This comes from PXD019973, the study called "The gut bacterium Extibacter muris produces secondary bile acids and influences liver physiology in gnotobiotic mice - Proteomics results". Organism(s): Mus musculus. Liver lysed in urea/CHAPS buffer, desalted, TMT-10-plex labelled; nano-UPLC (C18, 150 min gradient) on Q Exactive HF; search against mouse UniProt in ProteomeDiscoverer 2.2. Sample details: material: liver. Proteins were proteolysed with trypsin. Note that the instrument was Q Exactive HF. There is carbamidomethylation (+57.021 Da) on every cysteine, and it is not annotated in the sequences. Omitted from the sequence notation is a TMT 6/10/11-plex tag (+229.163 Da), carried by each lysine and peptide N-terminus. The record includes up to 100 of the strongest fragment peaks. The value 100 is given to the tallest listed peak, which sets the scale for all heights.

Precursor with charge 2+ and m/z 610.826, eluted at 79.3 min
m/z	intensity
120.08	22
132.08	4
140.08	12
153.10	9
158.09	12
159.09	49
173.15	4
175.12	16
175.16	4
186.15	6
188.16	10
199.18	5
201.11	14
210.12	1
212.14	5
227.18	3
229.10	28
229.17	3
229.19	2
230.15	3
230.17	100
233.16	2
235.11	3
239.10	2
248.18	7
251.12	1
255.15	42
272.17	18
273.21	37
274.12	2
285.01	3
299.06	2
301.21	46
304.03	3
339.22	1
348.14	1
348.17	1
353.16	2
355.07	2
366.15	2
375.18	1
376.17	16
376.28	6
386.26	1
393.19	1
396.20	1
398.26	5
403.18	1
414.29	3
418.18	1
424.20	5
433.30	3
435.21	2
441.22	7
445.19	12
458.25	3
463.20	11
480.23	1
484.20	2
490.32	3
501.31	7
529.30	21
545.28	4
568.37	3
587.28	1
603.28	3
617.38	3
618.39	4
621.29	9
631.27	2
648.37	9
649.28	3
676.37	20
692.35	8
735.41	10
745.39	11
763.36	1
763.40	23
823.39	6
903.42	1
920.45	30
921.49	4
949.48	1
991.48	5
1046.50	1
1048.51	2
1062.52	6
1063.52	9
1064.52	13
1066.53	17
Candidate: APMFSWPR 99%
Modifications: only the fixed ones; Elemental formula: C55[13C]4H86N13[15N]O12S; Calculated mass: 1219.6375 Da; Bonds covered: 7 of 7; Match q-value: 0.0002; Measured neutral mass: 1219.637 Da; Residues whose order the peaks leave open: none
Annotation: 175.12 (y1) | 272.17 (y2) | 458.25 (y3) | 545.28 (y4) | 692.35 (y5) | 823.39 (y6) | 920.45 (y7) | 301.21 (b1) | 398.26 (b2) | 529.30 (b3) | 676.37 (b4) | 763.40 (b5) | 949.48 (b6) | 158.09 (y1-NH3) | 255.15 (y2-NH3) | 441.22 (y3-NH3) | 903.42 (y7-NH3) | 745.39 (b5-H2O) | 273.21 (a1) | 501.31 (a3) | 648.37 (a4) | 735.41 (a5) | 921.49 (a6) | 201.11 (int(PM-CO)) | 229.10 (int(PM)) | 235.11 (int(FS)) | 274.12 (int(SW)) | 348.14 (int(MFS-H2O)) | 366.15 (int(MFS)) | 376.17 (int(PMF)) | 463.20 (int(PMFS)) | 649.28 (int(PMFSW)) | 120.08 (imm(F)) | 159.09 (imm(W)) | 230.17 (whole tag)